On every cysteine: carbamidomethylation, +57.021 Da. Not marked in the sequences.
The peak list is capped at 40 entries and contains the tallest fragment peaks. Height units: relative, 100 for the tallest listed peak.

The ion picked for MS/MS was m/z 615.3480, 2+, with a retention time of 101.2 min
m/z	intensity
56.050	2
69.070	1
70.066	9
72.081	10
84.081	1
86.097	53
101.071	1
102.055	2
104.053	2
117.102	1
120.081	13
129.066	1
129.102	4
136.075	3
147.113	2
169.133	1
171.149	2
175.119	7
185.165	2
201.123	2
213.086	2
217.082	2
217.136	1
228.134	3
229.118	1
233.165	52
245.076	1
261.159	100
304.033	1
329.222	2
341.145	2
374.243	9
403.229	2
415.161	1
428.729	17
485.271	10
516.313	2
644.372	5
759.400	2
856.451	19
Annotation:
imm P	70.07
imm L/I	86.10
imm Q	101.07
imm F	120.08
y1	175.12
int ID-CO	201.12
int PD	213.09
int ID	229.12
a2	233.17
b2	261.16
int PDQ	341.15
b3	374.24
y3	403.23
y7²⁺	428.73
y8²⁺	485.27
y4	516.31
y5	644.37
y6	759.40
y7	856.45
Match: FIIPDQIIDR [99%]
Theoretical neutral mass: 1228.6816 Da; Mass error: -0.1 ppm; Share of listed intensity explained: 88%; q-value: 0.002; Source protein: S-methyl-5'-thioadenosine phosphorylase (CNAG_00165, J9VDD8); Organism: Cryptococcus neoformans; Cleavage: one end was not made by the enzyme; Residues the ladder does not order: F1-I2, I8-D9

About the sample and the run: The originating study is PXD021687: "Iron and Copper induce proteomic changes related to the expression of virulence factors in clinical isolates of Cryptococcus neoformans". Sample from Cryptococcus neoformans VNI. Experimental condition: strain: clinical isolate 2807 (VNI); material: cytoplasmic protein extract of yeast cells; medium: minimal medium. Proteolysis: trypsin. The data come from Q Exactive HF.